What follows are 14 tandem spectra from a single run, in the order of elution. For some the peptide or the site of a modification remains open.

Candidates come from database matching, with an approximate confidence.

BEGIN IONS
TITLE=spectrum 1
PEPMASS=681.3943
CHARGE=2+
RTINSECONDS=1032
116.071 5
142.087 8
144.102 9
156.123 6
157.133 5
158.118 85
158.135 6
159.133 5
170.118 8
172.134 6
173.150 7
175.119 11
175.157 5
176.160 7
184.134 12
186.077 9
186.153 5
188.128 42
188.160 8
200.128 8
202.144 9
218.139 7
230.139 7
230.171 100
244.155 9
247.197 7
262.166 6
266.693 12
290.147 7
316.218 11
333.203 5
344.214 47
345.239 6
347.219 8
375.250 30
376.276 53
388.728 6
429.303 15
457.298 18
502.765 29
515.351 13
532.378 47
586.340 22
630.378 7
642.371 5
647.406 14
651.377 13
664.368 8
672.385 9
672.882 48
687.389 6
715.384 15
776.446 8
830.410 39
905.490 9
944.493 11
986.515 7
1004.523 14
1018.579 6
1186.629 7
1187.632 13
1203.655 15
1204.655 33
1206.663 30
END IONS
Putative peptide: (tmt)-NIEEDRK(tmt) (high, 99%)
Fragment ions:
230.17 intact tag
376.28 y1
672.88 precursor-NH3++
532.38 y2
344.21 b1
830.41 b5
586.34 b3
457.30 b2
429.30 a2
715.38 b4
647.41 y3
515.35 y2-NH3
316.22 a1
672.39 precursor-H2O++
905.49 y5
776.45 y4
986.52 b6
630.38 y3-NH3
687.39 a4
388.73 y4++
1018.58 y6

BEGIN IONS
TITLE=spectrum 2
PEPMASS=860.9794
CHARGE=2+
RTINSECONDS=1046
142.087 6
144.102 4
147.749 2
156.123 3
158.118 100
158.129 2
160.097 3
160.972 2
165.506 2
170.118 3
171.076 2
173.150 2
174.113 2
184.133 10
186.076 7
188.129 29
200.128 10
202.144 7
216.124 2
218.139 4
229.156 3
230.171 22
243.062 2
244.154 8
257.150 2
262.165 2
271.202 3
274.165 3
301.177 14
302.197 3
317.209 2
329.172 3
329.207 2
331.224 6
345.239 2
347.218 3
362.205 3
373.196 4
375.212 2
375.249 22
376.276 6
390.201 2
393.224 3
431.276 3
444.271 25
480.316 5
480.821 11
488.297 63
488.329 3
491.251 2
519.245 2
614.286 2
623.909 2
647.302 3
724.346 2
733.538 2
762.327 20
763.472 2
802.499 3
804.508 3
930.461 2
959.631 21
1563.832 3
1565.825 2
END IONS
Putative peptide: (tmt)-C(cam)EQDPEK(tmt)K(tmt) (fairly high, 90%)
Fragment ions:
230.17 intact tag
959.63 y4
762.33 b4
376.28 y1
480.32 y4++
362.21 a1
647.30 b3
390.20 b1
519.25 b2
491.25 a2
733.54 y2

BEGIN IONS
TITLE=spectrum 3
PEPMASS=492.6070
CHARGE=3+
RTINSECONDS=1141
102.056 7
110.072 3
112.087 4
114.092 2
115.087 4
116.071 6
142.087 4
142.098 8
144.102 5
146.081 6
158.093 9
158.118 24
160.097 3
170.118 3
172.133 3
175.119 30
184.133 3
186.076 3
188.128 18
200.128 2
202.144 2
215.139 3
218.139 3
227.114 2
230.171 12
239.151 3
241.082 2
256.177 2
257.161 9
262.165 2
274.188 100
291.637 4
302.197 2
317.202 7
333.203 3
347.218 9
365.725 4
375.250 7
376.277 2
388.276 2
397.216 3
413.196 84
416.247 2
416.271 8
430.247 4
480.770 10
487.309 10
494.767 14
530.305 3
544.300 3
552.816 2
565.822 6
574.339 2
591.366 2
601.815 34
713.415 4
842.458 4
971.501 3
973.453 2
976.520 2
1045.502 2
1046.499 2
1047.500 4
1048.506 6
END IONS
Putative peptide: (tmt)-SVASREEVDVR (high, 99%)
Fragment ions:
274.19 y2
601.82 b9++
175.12 y1
494.77 b7++
230.17 intact tag
487.31 b3
257.16 y2-NH3
158.09 y1-NH3
416.27 b2
102.06 immonium E
317.20 b1
112.09 immonium R-NH3
713.42 b5-NH3
365.73 b5++
430.25 b6++
842.46 b6-NH3
544.30 b8++
971.50 b7-NH3
388.28 a2
574.34 b4
256.18 y2-H2O

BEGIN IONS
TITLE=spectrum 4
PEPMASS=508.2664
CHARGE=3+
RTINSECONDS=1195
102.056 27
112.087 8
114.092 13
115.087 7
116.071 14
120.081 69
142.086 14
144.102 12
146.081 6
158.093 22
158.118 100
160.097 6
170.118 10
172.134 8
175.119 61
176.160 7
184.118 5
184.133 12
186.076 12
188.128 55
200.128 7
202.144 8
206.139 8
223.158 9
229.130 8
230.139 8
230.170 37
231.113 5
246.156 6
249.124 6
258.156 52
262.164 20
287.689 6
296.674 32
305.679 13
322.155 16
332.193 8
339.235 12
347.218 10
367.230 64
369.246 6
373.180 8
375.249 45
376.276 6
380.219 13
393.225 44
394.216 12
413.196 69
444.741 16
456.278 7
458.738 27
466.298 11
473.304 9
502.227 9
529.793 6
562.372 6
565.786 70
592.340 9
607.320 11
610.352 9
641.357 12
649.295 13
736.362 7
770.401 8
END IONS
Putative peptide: (tmt)-RSQGEEVDFAR (high, 99%)
Fragment ions:
565.79 b8++
120.08 immonium F
175.12 y1
393.23 y3
230.17 intact tag
102.06 immonium E
458.74 b6++
158.09 y1-NH3
394.22 b5++
641.36 b4-NH3
607.32 y5
473.30 b2
229.13 y2-NH3
112.09 immonium R-NH3
770.40 b5-NH3
456.28 b2-NH3
736.36 y6
246.16 y2

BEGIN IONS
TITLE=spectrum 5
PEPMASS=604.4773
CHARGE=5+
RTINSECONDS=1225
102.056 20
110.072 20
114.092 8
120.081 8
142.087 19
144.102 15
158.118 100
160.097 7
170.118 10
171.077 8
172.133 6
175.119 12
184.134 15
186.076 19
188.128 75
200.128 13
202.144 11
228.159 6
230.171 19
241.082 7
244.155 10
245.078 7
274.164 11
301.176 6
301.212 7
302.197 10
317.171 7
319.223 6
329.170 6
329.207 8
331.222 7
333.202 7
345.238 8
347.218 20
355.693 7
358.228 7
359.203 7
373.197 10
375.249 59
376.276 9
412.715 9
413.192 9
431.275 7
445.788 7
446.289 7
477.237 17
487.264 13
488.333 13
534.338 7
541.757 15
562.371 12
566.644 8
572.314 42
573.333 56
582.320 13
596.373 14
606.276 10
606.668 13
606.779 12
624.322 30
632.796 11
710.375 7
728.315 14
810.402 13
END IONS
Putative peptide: (tmt)-QSHQNEEEEDEAVSTEHWHQSPR (high, 99%)
Fragment ions:
624.32 y5
102.06 immonium E
110.07 immonium H
230.17 intact tag
477.24 b6++
541.76 b7++
728.32 b10++
810.40 y6
487.26 y4
582.32 b3
175.12 y1
606.78 b8++ iso1
632.80 y10++
606.28 b8++
412.72 b5++
358.23 b1
359.20 y3
355.69 b4++
710.38 b4

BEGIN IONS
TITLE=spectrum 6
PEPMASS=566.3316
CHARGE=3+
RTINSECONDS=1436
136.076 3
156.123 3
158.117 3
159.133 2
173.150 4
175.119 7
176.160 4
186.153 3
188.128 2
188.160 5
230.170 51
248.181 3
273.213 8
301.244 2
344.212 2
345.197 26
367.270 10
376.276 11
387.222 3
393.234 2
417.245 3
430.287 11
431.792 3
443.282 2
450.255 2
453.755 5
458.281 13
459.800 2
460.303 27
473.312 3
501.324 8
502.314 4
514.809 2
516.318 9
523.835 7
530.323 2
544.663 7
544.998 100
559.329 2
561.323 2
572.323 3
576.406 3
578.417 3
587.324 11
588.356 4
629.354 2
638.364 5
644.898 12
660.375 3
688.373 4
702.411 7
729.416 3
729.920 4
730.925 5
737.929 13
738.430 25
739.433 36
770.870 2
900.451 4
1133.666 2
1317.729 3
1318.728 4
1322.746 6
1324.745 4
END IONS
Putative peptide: (tmt)-DIETM(ox)EK(tmt)K(tmt) (fairly high, 95%)
Fragment ions:
545.00 precursor-CH4SO+++
230.17 intact tag
345.20 b1
458.28 b2
587.32 b3
376.28 y1
430.29 a2
367.27 y2++
900.45 b6-CH4SO
688.37 b4
431.79 y3++
660.38 a4
559.33 a3

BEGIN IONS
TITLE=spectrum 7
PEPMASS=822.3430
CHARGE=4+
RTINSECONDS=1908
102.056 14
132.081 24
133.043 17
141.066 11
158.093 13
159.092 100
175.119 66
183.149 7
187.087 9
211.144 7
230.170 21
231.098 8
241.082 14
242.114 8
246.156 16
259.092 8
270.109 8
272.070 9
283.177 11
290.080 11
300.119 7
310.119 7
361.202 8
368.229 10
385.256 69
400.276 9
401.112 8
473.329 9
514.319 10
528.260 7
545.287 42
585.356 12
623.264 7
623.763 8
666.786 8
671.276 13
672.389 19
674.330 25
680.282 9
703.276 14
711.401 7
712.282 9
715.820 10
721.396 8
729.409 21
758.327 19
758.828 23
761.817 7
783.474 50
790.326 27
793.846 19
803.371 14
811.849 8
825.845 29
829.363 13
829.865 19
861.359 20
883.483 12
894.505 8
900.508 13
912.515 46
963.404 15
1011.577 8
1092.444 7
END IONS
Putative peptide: (tmt)-HRM(ox)DAC(cam)C(cam)C(cam)SVGAAWGTEEC(cam)EEC(cam)PLR (high, 99%)
Fragment ions:
159.09 immonium W
385.26 y3
175.12 y1
545.29 y4
825.85 b12++
790.33 b11++
674.33 y5
230.17 intact tag
861.36 b13++
133.04 immonium C(cam)
963.40 y7
102.06 immonium E
703.28 b9-H2O++
241.08 EE-H2O internal
803.37 y6
158.09 y1-NH3
290.08 EC(cam) internal
368.23 y3-NH3
272.07 EC(cam)-H2O internal
712.28 b9++
231.10 TE internal
259.09 EE internal
721.40 b4-CH4SO
1092.44 y8
528.26 y4-NH3
761.82 b10++
183.15 PL-CO internal
211.14 PL internal

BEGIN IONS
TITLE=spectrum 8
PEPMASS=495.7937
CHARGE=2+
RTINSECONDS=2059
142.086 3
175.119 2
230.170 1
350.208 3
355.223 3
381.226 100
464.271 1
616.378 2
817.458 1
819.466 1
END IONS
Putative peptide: (tmt)-VSSLEAR (medium, 65%)
Fragment ions:
175.12 y1
616.38 b4
230.17 intact tag

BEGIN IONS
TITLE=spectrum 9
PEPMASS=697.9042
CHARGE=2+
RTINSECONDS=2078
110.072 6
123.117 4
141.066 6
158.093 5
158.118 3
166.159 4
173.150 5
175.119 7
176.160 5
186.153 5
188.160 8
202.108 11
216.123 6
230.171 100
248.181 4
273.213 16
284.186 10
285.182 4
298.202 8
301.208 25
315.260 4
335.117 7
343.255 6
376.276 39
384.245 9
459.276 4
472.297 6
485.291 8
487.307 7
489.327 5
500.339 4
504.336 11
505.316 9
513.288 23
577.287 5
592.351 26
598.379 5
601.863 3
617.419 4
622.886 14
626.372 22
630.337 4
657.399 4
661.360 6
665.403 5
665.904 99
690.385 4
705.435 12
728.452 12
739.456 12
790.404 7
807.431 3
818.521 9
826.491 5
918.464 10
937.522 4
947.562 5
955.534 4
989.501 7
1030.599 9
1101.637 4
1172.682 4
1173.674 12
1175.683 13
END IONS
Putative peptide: (tmt)-AM(ox)EIISEK(tmt) (high, 99%)
Fragment ions:
230.17 intact tag
665.90 precursor-CH4SO++
376.28 y1
592.35 y3
301.21 b1
513.29 b3-CH4SO
626.37 b4-CH4SO
273.21 a1
705.44 y4
739.46 b5-CH4SO
1030.60 y7-CH4SO
505.32 y2
818.52 y5
384.25 b2-CH4SO
487.31 y2-H2O
826.49 b6-CH4SO
947.56 y6
577.29 b3
955.53 b7-CH4SO

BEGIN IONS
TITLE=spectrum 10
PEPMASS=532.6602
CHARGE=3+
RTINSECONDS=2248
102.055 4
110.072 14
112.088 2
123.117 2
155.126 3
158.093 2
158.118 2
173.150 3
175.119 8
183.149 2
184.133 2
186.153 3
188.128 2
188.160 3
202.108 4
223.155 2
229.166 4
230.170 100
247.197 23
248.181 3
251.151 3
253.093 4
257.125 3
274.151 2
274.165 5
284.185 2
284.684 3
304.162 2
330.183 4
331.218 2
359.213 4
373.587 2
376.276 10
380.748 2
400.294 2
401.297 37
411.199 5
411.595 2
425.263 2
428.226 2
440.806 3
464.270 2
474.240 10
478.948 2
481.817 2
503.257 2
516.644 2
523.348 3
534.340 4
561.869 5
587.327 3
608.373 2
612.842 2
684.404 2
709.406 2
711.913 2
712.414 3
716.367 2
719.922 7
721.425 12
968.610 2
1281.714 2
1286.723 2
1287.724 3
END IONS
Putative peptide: (tmt)-EDLEK(tmt)FK(tmt) (fairly high, 90%)
Fragment ions:
230.17 intact tag
474.24 b2
376.28 y1
561.87 y5++
102.06 immonium E
359.21 b1
440.81 y3++
523.35 y2
587.33 b3
331.22 a1
716.37 b4

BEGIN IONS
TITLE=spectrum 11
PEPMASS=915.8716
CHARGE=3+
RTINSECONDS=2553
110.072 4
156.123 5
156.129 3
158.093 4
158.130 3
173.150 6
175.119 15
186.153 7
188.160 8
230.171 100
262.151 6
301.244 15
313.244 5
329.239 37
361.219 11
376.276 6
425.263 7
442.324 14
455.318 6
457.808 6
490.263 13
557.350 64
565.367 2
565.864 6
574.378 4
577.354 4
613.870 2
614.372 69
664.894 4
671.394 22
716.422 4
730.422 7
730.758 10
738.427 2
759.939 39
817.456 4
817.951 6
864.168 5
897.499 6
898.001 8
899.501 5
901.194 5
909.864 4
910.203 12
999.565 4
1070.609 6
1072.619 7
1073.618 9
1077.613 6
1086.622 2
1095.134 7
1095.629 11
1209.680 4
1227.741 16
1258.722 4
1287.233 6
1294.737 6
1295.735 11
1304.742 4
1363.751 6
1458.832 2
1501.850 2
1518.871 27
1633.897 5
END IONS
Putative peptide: (tmt)-VIDK(tmt)PTDTLNITK(tmt)EEVSR (high, 99%)
Fragment ions:
230.17 intact tag
614.37 b7++
557.35 b3
759.94 y11++
329.24 b1
1518.87 y11
671.39 DK(tmt)PT internal
1227.74 b7
301.24 a1
175.12 y1
442.32 b2
490.26 y4
910.20 precursor-NH3+++
1095.63 y15++ iso1
361.22 y3
730.76 y15+++ iso1
1095.13 y15++
730.42 y15+++
817.95 y12++ iso1
457.81 b4++
455.32 K(tmt)P internal
262.15 y2
1077.61 y7
1633.90 y12
817.46 y12++
664.89 b8++
158.09 y1-NH3
1304.74 y9
909.86 precursor-H2O+++
1086.62 y15-NH3++
1501.85 y11-NH3

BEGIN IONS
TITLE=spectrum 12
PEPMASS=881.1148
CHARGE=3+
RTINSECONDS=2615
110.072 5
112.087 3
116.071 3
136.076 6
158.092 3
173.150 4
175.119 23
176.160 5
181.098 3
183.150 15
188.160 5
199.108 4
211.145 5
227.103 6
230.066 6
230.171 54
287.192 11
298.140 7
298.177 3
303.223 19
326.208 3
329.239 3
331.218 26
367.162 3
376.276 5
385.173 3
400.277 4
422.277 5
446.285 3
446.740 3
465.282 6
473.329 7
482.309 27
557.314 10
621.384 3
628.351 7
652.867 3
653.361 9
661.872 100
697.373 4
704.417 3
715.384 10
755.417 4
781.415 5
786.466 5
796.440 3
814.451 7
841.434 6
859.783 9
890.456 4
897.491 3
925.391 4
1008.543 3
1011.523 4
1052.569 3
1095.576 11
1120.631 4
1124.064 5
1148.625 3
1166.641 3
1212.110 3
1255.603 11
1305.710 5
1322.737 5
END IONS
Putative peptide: (tmt)-TPEASVM(ox)NEDPISNLC(cam)RPPLR (fairly high, 90%)
Fragment ions:
661.87 y11++
230.17 intact tag
482.31 y4
331.22 b1
175.12 y1
303.22 a1
183.15 PI-CO internal
1255.60 b10-CH4SO
1095.58 y9-NH3
557.31 b3
715.38 b5
653.36 y11-NH3++
859.78 precursor-CH4SO+++
814.45 b6
628.35 b4
298.14 PEA internal
227.10 PE internal
465.28 y4-NH3
1322.74 y11
211.15 PI internal
1305.71 y11-NH3
781.42 y6-NH3
400.28 a2
697.37 b5-H2O
199.11 PE-CO internal
652.87 y11-H2O++
158.09 y1-NH3
1008.54 y8-NH3
897.49 b7-CH4SO
796.44 b6-H2O
621.38 y5-NH3
298.18 PIS internal
112.09 immonium R-NH3
385.17 PEAS internal

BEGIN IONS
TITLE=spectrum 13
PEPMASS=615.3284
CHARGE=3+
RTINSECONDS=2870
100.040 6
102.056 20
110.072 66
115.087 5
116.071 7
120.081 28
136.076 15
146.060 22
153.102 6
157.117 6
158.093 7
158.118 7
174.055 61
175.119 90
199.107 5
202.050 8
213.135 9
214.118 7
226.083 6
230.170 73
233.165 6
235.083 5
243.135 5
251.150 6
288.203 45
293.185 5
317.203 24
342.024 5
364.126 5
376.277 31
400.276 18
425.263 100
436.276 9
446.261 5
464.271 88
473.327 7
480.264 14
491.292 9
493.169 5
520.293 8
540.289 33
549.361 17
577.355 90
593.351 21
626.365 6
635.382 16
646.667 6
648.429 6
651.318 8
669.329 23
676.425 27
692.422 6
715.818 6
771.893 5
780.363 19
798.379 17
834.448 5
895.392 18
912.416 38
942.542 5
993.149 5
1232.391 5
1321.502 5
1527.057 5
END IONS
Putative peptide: no confident match

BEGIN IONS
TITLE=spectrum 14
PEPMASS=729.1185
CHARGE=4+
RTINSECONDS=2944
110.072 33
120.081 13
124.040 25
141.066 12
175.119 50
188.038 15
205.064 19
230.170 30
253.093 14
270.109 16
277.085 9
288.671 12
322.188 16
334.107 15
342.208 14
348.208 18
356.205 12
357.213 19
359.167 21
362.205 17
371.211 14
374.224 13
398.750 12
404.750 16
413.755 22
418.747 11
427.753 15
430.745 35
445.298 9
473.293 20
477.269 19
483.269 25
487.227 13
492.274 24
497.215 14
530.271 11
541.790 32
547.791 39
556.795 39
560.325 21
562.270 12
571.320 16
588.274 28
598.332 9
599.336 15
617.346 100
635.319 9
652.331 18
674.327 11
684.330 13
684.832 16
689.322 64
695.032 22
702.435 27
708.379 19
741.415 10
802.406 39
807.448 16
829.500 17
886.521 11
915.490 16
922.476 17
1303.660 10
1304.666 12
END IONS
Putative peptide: (tmt)-SGVSGIVGM(ox)EVDGLPFHDVHAEM(ox)IR (fairly high, 90%)
Fragment ions:
617.35 b5
175.12 y1
110.07 immonium H
230.17 intact tag
560.33 b4
473.29 b3
708.38 y6-CH4SO
357.21 VSGI internal
652.33 y11-CH4SO++
829.50 b7
922.48 y8-CH4SO
571.32 y5-CH4SO
684.83 y11++ iso1
807.45 y7-CH4SO
334.11 GM(ox)E internal
599.34 b5-H2O
497.22 PFHD internal
120.08 immonium F
374.22 b2
684.33 y11++
562.27 y9++
1304.67 y11-CH4SO iso1
886.52 b8
530.27 y9-CH4SO++
1303.66 y11-CH4SO
635.32 y5
445.30 a3

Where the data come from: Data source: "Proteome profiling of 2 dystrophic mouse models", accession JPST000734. The material is from Mus musculus. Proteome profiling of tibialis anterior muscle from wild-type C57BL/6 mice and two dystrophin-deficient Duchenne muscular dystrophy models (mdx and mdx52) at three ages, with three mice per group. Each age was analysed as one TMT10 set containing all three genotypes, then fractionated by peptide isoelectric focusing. Conditions of this sample: strain: C57BL/6 background; material: tibialis anterior muscle; health: mixed: healthy and Duchenne muscular dystrophy models; time: 16 weeks of age; multiplexed genotypes: wild type, mdx, mdx52 (3 mice each); fraction: IEF fraction 62. Proteins were digested with trypsin. Fragment spectra were generated by HCD and measured on Q Exactive.